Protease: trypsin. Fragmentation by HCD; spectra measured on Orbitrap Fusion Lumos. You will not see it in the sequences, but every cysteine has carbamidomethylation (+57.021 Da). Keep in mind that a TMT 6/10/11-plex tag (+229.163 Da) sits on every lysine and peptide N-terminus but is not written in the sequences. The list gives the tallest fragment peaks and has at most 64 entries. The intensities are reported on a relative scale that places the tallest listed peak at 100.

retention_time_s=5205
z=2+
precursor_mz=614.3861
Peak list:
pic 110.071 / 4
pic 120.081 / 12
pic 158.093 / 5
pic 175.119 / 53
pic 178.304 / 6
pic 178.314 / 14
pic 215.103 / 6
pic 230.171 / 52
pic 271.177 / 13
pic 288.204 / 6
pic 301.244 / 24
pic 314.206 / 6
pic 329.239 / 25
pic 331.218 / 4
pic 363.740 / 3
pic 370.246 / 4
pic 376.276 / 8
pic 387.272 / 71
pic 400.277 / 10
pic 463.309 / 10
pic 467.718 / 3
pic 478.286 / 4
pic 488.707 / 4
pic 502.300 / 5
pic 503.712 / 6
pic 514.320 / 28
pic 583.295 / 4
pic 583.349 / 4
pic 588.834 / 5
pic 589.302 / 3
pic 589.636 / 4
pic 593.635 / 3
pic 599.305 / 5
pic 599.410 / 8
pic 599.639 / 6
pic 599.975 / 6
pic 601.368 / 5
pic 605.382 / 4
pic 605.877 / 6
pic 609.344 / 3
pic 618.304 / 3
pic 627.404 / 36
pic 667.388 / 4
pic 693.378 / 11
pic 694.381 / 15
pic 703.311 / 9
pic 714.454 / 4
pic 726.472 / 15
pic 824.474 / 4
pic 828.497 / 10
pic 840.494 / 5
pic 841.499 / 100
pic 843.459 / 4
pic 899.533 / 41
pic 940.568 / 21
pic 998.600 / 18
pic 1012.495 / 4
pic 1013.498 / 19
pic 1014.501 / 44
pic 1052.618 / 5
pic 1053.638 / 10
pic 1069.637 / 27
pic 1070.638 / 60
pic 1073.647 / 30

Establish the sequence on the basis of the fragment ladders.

Precursor neutral mass is 1226.758 Da (m/z 614.3861, charge state 2+).

The y-ion series, read from the C-terminus, with a start of 19.018 (water plus a proton):
y1 175.119: +156.101 = R
y2 288.204: +113.085 = L/I
y3 387.272: +99.068 = V
y4 502.300: +115.028 = D
y5 601.368: +99.068 = V
y6 714.454: +113.086 = L/I
y7 828.497: +114.043 = N
y8 899.533: +71.036 = A
The gap from the last y ion to the whole peptide (MH+) is 328.23, which corresponds to V with the terminal +229.16

Take a proton (1.007) as the start and read the b series from the N-terminus:
b1 329.239: +328.232 = V with the terminal +229.16
b2 400.277: +71.038 = A
b3 514.320: +114.043 = N
b4 627.404: +113.084 = L/I
b5 726.472: +99.068 = V
b6 841.499: +115.027 = D
b7 940.568: +99.069 = V
Between the last b ion and the whole peptide (MH+ - H2O): 269.19 = a gap, perhaps L/I + R

The match is the peptide VANIVDVLR. Its calculated mass is 1226.755 Da. Note that the steps do not separate L from I.

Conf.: 99%
Annotated peaks: 158.093 is y1-NH3+ | 175.119 is y1+ | 215.103 is VD internal | 230.171 is whole tag | 271.177 is y2-NH3+ | 288.204 is y2+ | 301.244 is a1+ | 329.239 is b1+ | 370.246 is y3-NH3+ | 387.272 is y3+ | 400.277 is b2+ | 502.300 is y4+ | 514.320 is b3+ | 599.410 is a4+ | 601.368 is y5+ | 605.382 is precursor-H2O++ | 605.877 is precursor-NH3++ | 627.404 is b4+ | 714.454 is y6+ | 726.472 is b5+ | 824.474 is b6-NH3+ | 828.497 is y7+ | 841.499 is b6+ | 899.533 is y8+ | 940.568 is b7+